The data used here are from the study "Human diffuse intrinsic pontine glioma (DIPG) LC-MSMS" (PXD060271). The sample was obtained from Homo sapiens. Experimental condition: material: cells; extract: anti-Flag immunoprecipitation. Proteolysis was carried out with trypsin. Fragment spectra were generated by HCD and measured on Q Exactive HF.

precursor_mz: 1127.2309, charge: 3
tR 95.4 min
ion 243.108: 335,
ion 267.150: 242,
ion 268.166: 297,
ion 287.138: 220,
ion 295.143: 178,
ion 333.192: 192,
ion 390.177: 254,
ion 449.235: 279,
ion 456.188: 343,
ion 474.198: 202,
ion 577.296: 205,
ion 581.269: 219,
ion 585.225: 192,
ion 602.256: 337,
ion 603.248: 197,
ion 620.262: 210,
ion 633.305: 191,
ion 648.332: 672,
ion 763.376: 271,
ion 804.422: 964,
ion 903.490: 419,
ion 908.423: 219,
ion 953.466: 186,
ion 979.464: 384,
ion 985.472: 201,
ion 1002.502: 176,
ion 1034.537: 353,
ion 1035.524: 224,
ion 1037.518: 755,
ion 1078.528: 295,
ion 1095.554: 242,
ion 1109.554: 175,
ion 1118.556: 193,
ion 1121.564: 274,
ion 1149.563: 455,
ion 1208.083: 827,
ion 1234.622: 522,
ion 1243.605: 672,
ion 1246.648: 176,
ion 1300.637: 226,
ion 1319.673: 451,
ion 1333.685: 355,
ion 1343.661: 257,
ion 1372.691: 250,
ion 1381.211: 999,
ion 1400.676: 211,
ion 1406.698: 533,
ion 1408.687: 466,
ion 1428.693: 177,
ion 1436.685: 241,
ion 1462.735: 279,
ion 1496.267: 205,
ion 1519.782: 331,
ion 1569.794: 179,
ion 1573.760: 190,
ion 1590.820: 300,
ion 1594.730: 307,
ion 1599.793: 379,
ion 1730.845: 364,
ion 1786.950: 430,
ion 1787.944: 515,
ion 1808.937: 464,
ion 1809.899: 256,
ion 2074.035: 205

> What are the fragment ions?
333.19 is y2; 633.31 is y5; 908.42 is y7; 979.46 is y8; 1078.53 is y9; 1234.62 is y11; 1333.69 is y12; 1462.74 is y13; 1599.79 is y14; 1730.85 is y15; 2074.04 is y18; 1037.52 is y18^2; 1208.08 is y21^2; 1243.61 is y22^2; 1343.66 is y24^2; 295.14 is b2; 581.27 is b5; 763.38 is b7-H2O; 267.15 is a2; 1121.56 is precursor-NH3^3; 390.18 is internal FQN

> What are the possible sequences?
FFSQALSIAPEDPFVMHEVGVVAFQNGEWK
Chance of being right: 0.99

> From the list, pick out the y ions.
y2, y5, y7, y8, y9, y11, y12, y13, y14, y15, y18, y21, y22 and y24.

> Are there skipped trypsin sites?
No missed sites.

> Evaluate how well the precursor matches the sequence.
The theoretical m/z is 1127.2201, which gives an error of +9.6 ppm.